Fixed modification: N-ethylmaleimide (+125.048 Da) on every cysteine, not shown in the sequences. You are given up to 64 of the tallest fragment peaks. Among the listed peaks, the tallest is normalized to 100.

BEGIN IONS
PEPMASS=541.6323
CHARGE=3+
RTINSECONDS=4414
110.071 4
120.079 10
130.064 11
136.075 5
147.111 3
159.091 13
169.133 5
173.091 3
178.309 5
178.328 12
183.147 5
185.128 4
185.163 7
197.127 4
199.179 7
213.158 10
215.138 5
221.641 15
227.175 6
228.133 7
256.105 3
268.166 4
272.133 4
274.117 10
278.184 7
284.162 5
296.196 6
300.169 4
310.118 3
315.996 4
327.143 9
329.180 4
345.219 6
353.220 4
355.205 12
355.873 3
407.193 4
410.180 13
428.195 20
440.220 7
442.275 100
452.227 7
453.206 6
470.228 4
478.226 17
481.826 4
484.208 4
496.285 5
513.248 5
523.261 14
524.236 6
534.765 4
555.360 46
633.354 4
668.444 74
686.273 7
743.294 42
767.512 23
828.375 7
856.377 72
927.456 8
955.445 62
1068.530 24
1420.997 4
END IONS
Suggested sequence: RDPDSN(+0.98)GLVILPIGR
Reliability: confident, 98%
Lower-ranked matches: none in contention
Modifications: deamidation on N6 | Elemental formula: C70H119N21O23 | Precursor mass error: -2.3 ppm | Intensity explained: 66% | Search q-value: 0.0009 | Measured neutral mass: 1621.875 Da
Peaks accounted for: 442.275 = y4, 221.641 = y4++, 555.360 = y5, 278.184 = y5++, 668.444 = y6, 767.512 = y7, 272.133 = b2, 484.208 = b4, 686.273 = b6, 743.294 = b7, 856.377 = b8, 955.445 = b9, 478.226 = b9++, 1068.530 = b10, 534.765 = b10++, 927.456 = a9, 185.163 = internal-LV-CO, 199.179 = internal-IL-CO, 213.158 = internal-LV, 227.175 = internal-IL, 268.166 = internal-PIG

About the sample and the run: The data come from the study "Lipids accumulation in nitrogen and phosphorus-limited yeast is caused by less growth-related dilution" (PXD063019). Species listed for the study: Yarrowia lipolytica and Rhodotorula toruloides. Conditions of this sample: strain: IFO0880; material: cells; method: label-free data-dependent acquisition, Orbitrap Fusion Lumos. The enzyme used for digestion was trypsin. The fragments were produced by HCD.